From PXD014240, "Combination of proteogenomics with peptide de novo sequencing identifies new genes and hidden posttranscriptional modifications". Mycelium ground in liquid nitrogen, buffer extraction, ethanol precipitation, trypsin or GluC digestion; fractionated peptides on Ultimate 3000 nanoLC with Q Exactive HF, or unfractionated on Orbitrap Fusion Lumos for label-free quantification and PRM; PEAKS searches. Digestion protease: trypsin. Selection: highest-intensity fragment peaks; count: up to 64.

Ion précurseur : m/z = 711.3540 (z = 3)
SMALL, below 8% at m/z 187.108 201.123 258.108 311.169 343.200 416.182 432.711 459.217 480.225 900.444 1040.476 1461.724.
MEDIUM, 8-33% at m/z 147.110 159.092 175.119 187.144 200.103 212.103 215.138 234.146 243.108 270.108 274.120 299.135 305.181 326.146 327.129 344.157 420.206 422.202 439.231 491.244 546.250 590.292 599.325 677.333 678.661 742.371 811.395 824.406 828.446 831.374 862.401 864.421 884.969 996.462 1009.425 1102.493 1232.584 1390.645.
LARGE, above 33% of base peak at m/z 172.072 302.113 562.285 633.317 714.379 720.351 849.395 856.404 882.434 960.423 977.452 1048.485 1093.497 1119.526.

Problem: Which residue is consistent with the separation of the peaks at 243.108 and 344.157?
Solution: The spacing comes out at 101.049. That corresponds to threonine (T), residue mass 101.048.

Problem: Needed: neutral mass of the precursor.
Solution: Subtract 1.00728 from the m/z and multiply the result by 3: 2131.040 Da.

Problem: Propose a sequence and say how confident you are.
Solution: GNATIDVASALAAQESAAADASK (99%)

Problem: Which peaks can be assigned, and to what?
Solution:
  714.379 a8
  849.395 y9
  1048.485 y11
  720.351 y8
  1119.526 y12
  562.285 y6
  977.452 y10
  960.423 y10-NH3
  882.434 b10-H2O
  172.072 b2
  633.317 y7
  491.244 y5
  305.181 y3
  326.146 b4-H2O
  420.206 y4
  344.157 b4
  243.108 b3
  327.129 b4-NH3
  439.231 b5-H2O
  147.110 y1
  234.146 y2
  811.395 b9-H2O
  200.103 internal-AQ
  742.371 b8
  187.144 internal-TI-CO
  215.138 internal-TI
  831.374 y9-H2O
  1102.493 y12-NH3
  900.444 b10
  1461.724 y16
  480.225 y10-H2O++
  258.108 internal-QE
Probably co-isolated: FNFHPVNPSPGDFSAAWSR, charge 3, m/z 711.67; its peaks: y1 175.119, y6 677.333, y7 824.406, b7 856.404, y10 1093.497